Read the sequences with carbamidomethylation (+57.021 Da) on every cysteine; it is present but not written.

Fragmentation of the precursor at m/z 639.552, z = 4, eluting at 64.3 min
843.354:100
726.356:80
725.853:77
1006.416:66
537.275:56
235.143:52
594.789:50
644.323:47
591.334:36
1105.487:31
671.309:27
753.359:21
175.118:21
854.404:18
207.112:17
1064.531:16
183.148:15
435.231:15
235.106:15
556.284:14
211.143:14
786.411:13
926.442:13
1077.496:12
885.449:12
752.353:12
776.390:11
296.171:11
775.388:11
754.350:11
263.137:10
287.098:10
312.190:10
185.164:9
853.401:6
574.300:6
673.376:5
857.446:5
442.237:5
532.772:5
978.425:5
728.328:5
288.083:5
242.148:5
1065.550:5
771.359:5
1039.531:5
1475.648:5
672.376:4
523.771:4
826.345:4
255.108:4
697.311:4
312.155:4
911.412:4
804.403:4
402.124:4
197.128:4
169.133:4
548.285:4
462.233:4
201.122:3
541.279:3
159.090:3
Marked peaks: 175.118: y1+ | 435.231: y3+ | 591.334: y4+ | 296.171: y4++ | 537.275: y9++ | 594.789: y10++ | 644.323: y11++ | 725.853: y12++ | 775.388: y13++ | 442.237: b4+ | 556.284: b5+ | 671.309: b6+ | 728.328: b7+ | 843.354: b8+ | 1006.416: b9+ | 1105.487: b10+ | 885.449: y7-NH3+ | 255.108: b2-NH3+ | 978.425: a9+ | 1077.496: a10+ | 169.133: internal-PV-CO | 197.128: internal-PV | 235.143: internal-YV-CO | 263.137: internal-YV | 287.098: internal-NDG | 288.083: internal-DGD | 312.155: internal-PVD | 402.124: internal-NDGD | 726.356: y12++ isotope
Sequence: DRGINDGDYVYVDGNPVDRPYR
ID confidence: very strong
Other possibilities: none
Elemental formula: C110H163N33O38 | Explained intensity: 73% | Bonds covered: 13 of 21 | Neutral mass: 2554.179 Da

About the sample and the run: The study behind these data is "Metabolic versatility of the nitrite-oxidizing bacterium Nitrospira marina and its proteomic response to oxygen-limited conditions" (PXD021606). The specimen is from Nitrospira marina Nb-295. Recorded for this sample: strain: Nb-295; material: cells. Protein digestion was performed with trypsin. Spectra were acquired on Q Exactive.